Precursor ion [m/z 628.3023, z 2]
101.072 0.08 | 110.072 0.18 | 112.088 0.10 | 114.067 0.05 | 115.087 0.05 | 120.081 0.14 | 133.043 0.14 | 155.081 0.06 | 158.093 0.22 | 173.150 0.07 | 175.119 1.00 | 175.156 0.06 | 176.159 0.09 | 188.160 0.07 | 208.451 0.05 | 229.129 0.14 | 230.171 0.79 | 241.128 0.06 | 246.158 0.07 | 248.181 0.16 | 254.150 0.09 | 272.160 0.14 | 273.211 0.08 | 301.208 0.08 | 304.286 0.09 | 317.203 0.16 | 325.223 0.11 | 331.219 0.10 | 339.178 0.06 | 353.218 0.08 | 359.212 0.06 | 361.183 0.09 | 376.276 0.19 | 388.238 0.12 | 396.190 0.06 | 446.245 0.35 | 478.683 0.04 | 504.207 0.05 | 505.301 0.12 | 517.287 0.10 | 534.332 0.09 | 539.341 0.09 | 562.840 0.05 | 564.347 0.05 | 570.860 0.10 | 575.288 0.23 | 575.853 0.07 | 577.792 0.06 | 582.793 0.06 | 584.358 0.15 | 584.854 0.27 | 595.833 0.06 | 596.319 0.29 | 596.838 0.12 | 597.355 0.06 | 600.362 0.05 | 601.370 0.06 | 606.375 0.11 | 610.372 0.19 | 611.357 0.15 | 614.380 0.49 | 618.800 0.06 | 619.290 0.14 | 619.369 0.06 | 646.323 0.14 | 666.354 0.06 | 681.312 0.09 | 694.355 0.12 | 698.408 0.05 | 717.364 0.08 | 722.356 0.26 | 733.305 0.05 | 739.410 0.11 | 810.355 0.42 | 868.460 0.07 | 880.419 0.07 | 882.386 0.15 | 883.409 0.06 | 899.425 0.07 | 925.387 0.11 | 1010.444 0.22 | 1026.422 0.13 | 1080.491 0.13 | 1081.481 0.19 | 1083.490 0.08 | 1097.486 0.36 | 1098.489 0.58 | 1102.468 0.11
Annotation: [(101.07, "imm Q"), (112.09, "imm R-NH3"), (120.08, "imm F"), (133.04, "imm C(cam)"), (158.09, "y1-NH3"), (175.12, "y1"), (229.13, "y2-NH3"), (230.17, "whole tag"), (246.16, "y2"), (331.22, "b1"), (446.25, "b2"), (575.29, "b3"), (619.29, "precursor-H2O++"), (681.31, "y5"), (722.36, "b4"), (810.36, "y6"), (882.39, "b5"), (925.39, "y7"), (1010.44, "b6"), (1081.48, "b7")]
Peptide call: [+229.1629]-TDEFC[+57.0215]QAR (prob. 0.99)
Modifications: a TMT 6/10/11-plex tag on the N-terminus and carbamidomethylation on C5
Theoretical neutral mass: 1254.5866 Da
Error: +2.8 ppm
Intensity explained: 39%
Backbone bonds with an ion: 7 of 7
Source protein: LEM domain nuclear envelope protein 2 (Lemd2, A0ABK0LKT7)
Species: Rattus norvegicus
Precursor neutral mass: 1254.590 Da

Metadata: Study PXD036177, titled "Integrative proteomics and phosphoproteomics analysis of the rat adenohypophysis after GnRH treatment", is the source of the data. The sample was prepared from Rattus norvegicus. Sample details: material: adenohypophysis; multiplexed conditions: negative control and GnRH (gonadorelin) treated. Proteins were cut into peptides with trypsin. The measurements used Q Exactive HF as the mass spectrometer and HCD for fragmentation.